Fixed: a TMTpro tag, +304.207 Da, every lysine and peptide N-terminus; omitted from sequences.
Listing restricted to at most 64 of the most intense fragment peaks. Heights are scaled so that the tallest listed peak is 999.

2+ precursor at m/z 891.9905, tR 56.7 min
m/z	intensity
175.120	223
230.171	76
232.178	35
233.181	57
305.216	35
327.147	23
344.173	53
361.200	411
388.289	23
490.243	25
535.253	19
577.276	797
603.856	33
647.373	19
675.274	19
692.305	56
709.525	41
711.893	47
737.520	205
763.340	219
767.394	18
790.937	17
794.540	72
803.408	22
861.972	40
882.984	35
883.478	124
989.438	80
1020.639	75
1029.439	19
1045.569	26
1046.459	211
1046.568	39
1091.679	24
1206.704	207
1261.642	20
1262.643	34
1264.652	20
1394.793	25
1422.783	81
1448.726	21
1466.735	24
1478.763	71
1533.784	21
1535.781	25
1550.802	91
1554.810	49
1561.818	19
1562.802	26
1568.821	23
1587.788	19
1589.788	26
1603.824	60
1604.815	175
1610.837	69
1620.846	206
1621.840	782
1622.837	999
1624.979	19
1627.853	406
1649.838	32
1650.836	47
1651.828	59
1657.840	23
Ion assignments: 175.120 y1, 305.216 tag ion, 344.173 y2-NH3, 361.200 y2, 490.243 y3, 577.276 y4, 603.856 b6(2+), 647.373 b7(2+), 675.274 y5-NH3, 692.305 y5, 709.525 a1, 711.893 b8(2+), 737.520 b1, 763.340 y6, 794.540 b2, 882.984 prec-H2O(2+), 883.478 prec-NH3(2+), 989.438 y8, 1020.639 b4, 1029.439 y9-NH3, 1046.459 y9, 1091.679 b5, 1206.704 b6, 1394.793 a8, 1422.783 b8
Rank 1: KGPEADSEWR
Confidence in the match: 0.99
Precursor error: +6.0 ppm; Share of listed intensity explained: 45%; Cleavages seen: 8 of 9; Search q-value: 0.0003; From protein: Eukaryotic translation initiation factor 3 subunit A (Eif3a, P23116); Location: 901-910; Precursor neutral mass: 1781.966 Da; Residues whose order the peaks leave open: P3-E4

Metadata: Origin (species): Mus musculus. Recorded for this sample: run type: fraction series; material: hippocampus; fraction: 40. Proteolysis was carried out with trypsin. Mass spectrometer Orbitrap Exploris 480, fragmentation HCD.